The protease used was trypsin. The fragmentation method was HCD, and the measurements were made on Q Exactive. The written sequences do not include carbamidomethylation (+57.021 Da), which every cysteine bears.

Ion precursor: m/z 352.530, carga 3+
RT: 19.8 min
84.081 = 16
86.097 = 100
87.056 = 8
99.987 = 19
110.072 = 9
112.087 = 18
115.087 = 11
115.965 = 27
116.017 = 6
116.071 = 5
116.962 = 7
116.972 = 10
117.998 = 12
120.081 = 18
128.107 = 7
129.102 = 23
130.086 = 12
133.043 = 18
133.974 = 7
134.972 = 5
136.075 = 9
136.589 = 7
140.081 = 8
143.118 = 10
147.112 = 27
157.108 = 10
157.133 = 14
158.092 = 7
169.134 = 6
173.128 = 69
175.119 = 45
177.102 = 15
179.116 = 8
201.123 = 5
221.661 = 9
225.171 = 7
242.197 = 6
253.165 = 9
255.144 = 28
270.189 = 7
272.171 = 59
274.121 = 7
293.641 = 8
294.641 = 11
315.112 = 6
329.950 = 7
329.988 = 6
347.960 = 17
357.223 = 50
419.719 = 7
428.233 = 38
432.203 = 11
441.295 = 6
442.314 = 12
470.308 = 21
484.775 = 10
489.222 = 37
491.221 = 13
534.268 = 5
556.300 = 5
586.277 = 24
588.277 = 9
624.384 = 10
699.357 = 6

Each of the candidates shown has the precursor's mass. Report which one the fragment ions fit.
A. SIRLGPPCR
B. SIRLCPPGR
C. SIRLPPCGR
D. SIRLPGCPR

Choice D (SIRLPGCPR). b and y ion matches: 12 for A, 10 for B, 11 for C and 15 for D.

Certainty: high
Assigned peaks:
175.119  y1
272.171  y2
136.589  y2^2+
432.203  y3
489.222  y4
586.277  y5
293.641  y5^2+
699.357  y6
428.233  y7^2+
484.775  y8^2+
201.123  b2
357.223  b3
179.116  b3^2+
470.308  b4
624.384  b6
157.108  y1-H2O
158.092  y1-NH3
255.144  y2-NH3
419.719  y7-NH3^2+
173.128  a2
442.314  a4
242.197  internal IR-CO
270.189  internal IR
315.112  internal PGC
86.097  immonium L/I
112.087  immonium R-NH3
133.043  immonium C(cam)